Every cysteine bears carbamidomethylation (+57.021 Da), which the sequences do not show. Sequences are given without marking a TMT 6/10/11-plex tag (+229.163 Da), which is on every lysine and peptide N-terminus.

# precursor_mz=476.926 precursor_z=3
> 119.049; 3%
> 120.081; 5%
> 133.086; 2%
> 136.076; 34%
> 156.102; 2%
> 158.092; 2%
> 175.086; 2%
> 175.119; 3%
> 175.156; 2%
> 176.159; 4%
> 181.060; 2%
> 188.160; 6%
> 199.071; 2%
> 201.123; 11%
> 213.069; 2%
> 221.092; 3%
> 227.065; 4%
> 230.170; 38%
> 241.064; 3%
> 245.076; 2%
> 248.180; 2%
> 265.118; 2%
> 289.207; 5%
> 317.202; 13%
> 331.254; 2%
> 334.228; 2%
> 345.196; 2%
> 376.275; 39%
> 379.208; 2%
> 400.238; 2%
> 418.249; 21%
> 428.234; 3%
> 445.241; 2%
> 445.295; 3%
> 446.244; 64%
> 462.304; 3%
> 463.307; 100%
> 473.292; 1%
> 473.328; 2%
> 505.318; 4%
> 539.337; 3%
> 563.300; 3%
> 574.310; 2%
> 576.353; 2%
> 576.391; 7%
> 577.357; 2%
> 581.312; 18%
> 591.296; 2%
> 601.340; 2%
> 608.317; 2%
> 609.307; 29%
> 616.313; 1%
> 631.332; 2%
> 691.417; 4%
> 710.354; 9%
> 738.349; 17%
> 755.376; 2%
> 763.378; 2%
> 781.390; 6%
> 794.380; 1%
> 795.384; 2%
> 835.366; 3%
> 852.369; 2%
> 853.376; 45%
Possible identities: {"N[Deamidated]YTEDLSK": 0.65, "N[Deamidated]TYEDLSK": 0.30}
Two adjacent residues could be the other way round.
Fragment ions for the first candidate: y1 +K 376.275; y2 +S 463.307; y3 +L 576.391; y4 +D 691.417; b1 +N[Deamidated] 345.196; b3 +YT 609.307; b4 +E 738.349; b5 +D 853.376; y2-H2O 445.295; b3-H2O 591.296; b5-H2O 835.366; a1 317.202; a3 581.312; a4 710.354; internal LS 201.123; internal ED-H2O 227.065; internal ED 245.076; internal YT 265.118; immonium Y 136.076; whole tag 230.170

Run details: The sample analysed here came from Homo sapiens. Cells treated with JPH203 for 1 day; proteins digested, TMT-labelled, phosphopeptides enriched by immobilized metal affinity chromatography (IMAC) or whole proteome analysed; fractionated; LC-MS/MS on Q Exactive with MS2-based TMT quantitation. Sample details: strain: KKU-100; material: biliary tract cancer cells; extract: whole proteome. Enzyme used for proteolysis: trypsin. The mass spectrometer was Q Exactive.